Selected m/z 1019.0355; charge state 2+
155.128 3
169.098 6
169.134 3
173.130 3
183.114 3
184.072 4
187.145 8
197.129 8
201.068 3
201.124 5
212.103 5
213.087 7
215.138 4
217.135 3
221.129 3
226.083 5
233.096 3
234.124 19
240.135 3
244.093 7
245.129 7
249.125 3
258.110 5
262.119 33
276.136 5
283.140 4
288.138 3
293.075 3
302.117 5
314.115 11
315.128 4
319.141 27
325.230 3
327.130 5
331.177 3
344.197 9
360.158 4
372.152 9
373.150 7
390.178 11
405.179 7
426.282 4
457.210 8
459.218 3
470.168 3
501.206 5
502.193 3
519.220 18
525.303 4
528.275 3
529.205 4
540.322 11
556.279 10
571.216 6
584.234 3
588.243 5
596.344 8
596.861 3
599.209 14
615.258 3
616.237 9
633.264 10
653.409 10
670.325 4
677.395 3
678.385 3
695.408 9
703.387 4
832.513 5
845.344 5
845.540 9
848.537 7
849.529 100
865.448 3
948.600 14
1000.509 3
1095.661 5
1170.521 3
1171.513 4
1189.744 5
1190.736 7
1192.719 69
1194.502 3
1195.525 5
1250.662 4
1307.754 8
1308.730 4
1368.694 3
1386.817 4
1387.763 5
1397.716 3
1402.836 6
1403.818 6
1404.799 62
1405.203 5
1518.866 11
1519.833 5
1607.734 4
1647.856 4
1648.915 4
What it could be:
#1 NFGAENPDPFVPVLNTAVK(+8) (99%)
Modifications: a heavy SILAC label on K19 | Elemental formula: C87[13C]6H141N21[15N]2O28 | Calculated monoisotopic mass: 2036.0458 Da | Explained intensity: 71% | Cleavages seen: 15 of 18 | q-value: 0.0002 | Protein: HEAT repeat-containing protein 1 (HEATR1, Q9H583) | Location: 1680-1698 | Residues whose order the peaks leave open: N1-F2, P12-V13, A17-V18
Peaks accounted for: 155.128 y1, 325.230 y3, 426.282 y4, 540.322 y5, 653.409 y6, 849.529 y8, 948.600 y9, 1095.661 y10, 1192.719 y11, 596.861 y11^2, 1307.754 y12, 1404.799 y13, 262.119 b2, 319.141 b3, 390.178 b4, 519.220 b5, 633.264 b6, 845.344 b8, 832.513 y8-NH3, 1387.763 y13-NH3, 302.117 b3-NH3, 373.150 b4-NH3, 501.206 b5-H2O, 502.193 b5-NH3, 615.258 b6-H2O, 616.237 b6-NH3, 1170.521 b11-H2O, 1171.513 b11-NH3, 234.124 a2, 169.134 int VP-CO, 197.129 int VP, 212.103 int NP, 213.087 int PD, 217.135 int PF-CO, 226.083 int EN-H2O, 244.093 int EN, 245.129 int PF, 258.110 int GAE, 276.136 int FGA, 315.128 int AEN, 327.130 int NPD, 344.197 int PFV, 360.158 int DPF, 372.152 int GAEN, 405.179 int FGAE, 457.210 int PDPF, 525.303 int PVLNT, 556.279 int PDPFV, 596.344 int PVLNTA

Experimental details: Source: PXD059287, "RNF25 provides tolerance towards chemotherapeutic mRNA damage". Material from Homo sapiens was analysed. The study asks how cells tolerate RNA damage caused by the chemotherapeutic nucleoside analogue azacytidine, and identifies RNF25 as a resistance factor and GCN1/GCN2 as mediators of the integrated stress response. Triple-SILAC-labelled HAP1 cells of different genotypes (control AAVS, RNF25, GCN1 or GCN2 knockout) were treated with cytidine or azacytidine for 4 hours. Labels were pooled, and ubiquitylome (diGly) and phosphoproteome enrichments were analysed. The sample: strain: HAP1; material: cells; dose: 5 µM; time: 4 hours; extract: diGly (ubiquitin remnant) peptide enrichment. Enzymatic digestion was performed using trypsin. Precursors were fragmented using HCD; instrument: Q Exactive Plus.